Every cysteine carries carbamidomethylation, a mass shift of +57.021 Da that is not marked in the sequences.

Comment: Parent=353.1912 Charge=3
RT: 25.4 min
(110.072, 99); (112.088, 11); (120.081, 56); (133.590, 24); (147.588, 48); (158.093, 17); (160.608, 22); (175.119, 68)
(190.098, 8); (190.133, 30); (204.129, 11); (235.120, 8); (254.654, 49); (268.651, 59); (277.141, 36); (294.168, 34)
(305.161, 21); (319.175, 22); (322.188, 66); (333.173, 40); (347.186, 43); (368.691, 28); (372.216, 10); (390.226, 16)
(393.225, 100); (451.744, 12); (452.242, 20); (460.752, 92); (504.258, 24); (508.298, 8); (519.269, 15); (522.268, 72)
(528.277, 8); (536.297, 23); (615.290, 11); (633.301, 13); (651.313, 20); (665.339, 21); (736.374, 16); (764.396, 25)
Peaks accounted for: y1 175.119, y2 322.188, y3 393.225, y4 522.268, y5 651.313, y6 764.396, y7++ 460.752, b2 294.168, b2++ 147.588, b3++ 204.129, b4 536.297, b4++ 268.651, b5 665.339, b5++ 333.173, b6 736.374, b6++ 368.691, y1-NH3 158.093, y2-NH3 305.161, y4-H2O 504.258, y5-H2O 633.301, y7-H2O++ 451.744, y7-NH3++ 452.242, b2-NH3 277.141, b3-NH3 390.226, b4-NH3 519.269, a4 508.298, prec-H2O+++ 347.186, RLEE internal 528.277, H immonium 110.072, R-NH3 immonium 112.088, F immonium 120.081
Best candidate: HRLEEAFR - very high
PTMs: none
Calculated mass: 1056.5465 Da
Error: +5.0 ppm
Matched intensity: 86%
Bond coverage: 7 of 7
Taxon: Homo sapiens

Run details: The sample is from Homo sapiens. Digest: trypsin. MS/MS fragmentation: HCD.